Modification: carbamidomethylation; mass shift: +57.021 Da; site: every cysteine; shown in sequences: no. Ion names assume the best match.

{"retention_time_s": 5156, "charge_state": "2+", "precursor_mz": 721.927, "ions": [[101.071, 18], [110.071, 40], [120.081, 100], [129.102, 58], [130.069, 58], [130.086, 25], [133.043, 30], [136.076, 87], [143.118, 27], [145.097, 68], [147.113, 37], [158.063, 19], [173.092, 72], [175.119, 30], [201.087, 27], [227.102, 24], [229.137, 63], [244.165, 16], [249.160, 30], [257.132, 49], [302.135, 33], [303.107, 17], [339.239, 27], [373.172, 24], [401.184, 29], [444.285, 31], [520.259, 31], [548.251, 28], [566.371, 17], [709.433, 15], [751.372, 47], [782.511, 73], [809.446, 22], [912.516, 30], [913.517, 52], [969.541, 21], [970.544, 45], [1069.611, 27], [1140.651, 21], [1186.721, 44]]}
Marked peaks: 147.113: y1; 444.285: y4; 782.511: y7; 1186.721: y11; 158.063: b1; 257.132: b2; 401.184: b4; 548.251: b5; 129.102: y1-H2O; 130.086: y1-NH3; 130.069: a1; 229.137: a2; 520.259: a5; 339.239: int. PLK; 120.081: immonium F
Likeliest peptide: [Delta:H(2)C(2)]-MVSGFIPLKPTVK
ID confidence: more likely than not
Measured neutral mass: 1441.839 Da

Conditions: Sample origin: Homo sapiens. Proteins were cut into peptides with trypsin. The mass spectrometer used for acquisition was Q Exactive HF.